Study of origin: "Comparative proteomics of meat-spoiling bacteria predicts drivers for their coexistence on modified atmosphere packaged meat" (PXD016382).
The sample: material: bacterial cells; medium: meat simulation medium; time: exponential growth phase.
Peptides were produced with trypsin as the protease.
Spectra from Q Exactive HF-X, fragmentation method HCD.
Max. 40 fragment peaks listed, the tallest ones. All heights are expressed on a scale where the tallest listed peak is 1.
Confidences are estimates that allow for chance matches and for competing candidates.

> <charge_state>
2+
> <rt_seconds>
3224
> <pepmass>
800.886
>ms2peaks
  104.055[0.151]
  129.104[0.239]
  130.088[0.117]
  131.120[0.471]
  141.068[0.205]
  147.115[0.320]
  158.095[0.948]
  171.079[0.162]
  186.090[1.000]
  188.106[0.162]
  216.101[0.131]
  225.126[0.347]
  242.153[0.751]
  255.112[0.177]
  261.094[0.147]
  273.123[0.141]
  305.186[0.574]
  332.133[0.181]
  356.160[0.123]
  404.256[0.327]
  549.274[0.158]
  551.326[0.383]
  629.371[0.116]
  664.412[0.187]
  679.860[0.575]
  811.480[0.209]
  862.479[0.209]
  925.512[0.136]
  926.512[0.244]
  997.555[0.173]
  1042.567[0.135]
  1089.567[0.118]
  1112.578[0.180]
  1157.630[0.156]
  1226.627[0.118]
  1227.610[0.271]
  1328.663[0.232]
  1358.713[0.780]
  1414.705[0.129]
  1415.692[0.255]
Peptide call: NASTDDAN(+0.98)FLFVGTK
Confidence in the match: 98%
Mods: deamidation on N8 | Elemental formula: C70H105N17O26 | Bond coverage: 12 of 14 | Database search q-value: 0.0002 | Order not fixed by the main ion series: N1-A2, G13-T14
Explained peaks: 129.10 y1-H2O, 130.09 y1-NH3, 147.12 y1, 158.10 a2, 186.09 b2, 255.11 b3-H2O, 273.12 b3, 305.19 y3, 356.16 b4-H2O, 404.26 y4, 551.33 y5, 664.41 y6, 811.48 y7, 926.51 y8, 997.56 y9, 1112.58 y10, 1227.61 y11, 1328.66 y12, 1415.69 y13